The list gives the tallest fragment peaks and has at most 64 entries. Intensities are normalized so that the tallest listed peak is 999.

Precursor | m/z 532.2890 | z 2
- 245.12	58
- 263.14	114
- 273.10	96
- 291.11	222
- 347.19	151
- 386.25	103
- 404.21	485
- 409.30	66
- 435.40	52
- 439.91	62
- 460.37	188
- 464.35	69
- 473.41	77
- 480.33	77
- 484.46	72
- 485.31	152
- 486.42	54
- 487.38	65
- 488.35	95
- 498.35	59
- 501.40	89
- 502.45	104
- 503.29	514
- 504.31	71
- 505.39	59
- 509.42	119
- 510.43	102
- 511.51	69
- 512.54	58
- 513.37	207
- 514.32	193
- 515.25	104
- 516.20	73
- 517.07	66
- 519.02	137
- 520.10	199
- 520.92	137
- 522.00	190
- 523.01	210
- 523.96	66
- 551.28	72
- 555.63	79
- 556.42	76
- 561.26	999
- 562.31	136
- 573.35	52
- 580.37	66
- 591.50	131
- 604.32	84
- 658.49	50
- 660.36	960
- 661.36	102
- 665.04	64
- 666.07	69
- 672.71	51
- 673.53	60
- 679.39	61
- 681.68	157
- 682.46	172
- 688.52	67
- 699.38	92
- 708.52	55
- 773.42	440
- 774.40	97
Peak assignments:
- 347.19: y(3) +GDR
- 460.37: y(4) +I
- 561.26: y(5) +T
- 660.36: y(6) +V
- 773.42: y(7) +L
- 291.11: b(2) +(+42.01)-TF
- 404.21: b(3) +L
- 503.29: b(4) +V
- 604.32: b(5) +T
- 386.25: b(3)-H2O
- 485.31: b(4)-H2O
- 699.38: b(6)-H2O
- 263.14: a(2)
- 273.10: b(2)-H2O or y(2)-NH3
- 486.42: b(4)-H2O iso1
- 504.31: b(4) iso1
- 562.31: y(5) iso1
- 661.36: y(6) iso1
Top candidate: (+42.01)-TFLVTIGDR - 75%; another sequence or form - 25%
Neutral mass: 1062.563 Da

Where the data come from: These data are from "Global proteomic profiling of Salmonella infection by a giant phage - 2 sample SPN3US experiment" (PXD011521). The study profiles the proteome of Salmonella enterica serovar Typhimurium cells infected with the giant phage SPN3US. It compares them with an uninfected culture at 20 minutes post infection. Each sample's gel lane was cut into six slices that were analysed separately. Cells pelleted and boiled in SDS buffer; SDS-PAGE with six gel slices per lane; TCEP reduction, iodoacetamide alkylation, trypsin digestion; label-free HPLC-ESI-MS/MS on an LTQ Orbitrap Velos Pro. The digesting enzyme was trypsin. The spectra were recorded on LTQ Orbitrap Velos. MS2 resolution: low (0.5 m/z tolerance).